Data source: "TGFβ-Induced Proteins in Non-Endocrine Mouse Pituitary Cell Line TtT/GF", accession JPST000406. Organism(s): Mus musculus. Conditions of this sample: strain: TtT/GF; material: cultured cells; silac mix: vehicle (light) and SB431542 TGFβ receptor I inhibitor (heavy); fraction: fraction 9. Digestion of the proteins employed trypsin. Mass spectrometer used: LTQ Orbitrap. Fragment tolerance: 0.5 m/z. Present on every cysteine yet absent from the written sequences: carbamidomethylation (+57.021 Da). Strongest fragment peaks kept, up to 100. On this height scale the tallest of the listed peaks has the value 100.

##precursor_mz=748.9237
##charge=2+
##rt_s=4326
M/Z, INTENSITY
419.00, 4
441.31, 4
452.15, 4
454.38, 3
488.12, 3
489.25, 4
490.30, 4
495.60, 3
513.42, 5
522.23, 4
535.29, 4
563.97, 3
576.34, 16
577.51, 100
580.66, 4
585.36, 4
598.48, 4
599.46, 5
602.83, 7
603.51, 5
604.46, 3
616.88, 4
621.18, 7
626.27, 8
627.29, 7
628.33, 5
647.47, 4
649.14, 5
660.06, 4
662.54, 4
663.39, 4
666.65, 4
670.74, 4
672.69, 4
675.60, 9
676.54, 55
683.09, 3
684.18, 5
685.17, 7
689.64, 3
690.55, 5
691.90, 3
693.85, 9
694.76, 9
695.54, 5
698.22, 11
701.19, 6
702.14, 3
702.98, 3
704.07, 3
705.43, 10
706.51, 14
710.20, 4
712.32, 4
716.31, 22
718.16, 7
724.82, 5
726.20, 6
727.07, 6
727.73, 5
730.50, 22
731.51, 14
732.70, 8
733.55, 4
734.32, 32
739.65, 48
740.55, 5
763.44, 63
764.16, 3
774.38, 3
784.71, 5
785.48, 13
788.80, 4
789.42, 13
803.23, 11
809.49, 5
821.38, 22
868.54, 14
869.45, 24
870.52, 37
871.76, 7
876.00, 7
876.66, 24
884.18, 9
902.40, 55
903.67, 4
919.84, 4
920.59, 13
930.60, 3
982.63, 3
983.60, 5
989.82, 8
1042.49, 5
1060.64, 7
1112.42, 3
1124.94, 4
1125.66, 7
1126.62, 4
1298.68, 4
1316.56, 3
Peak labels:
b5-H2O: 490.30
y5: 577.51
b6-H2O: 603.51
y6: 676.54
y13++: 705.43
a7: 706.51
b7-H2O: 716.31
b7: 734.32
precursor-H2O++: 739.65
y7: 763.44
b8: 821.38
y8: 876.66
b9: 920.59
y10: 1060.64
b13-H2O: 1298.68
Match: SYSVALLSVPEAVR[Label:13C(6)] (confident)
Backbone bonds with an ion: 6 of 13 | Protein: Chondroitin sulfate proteoglycan 4 (Cspg4, Q8VHY0) | Position in protein: 2175-2188 | Taxon: Mus musculus | Precursor neutral mass: 1495.833 Da | Order not shown by the fragments: Y2-V4, A5-L6, P10-R14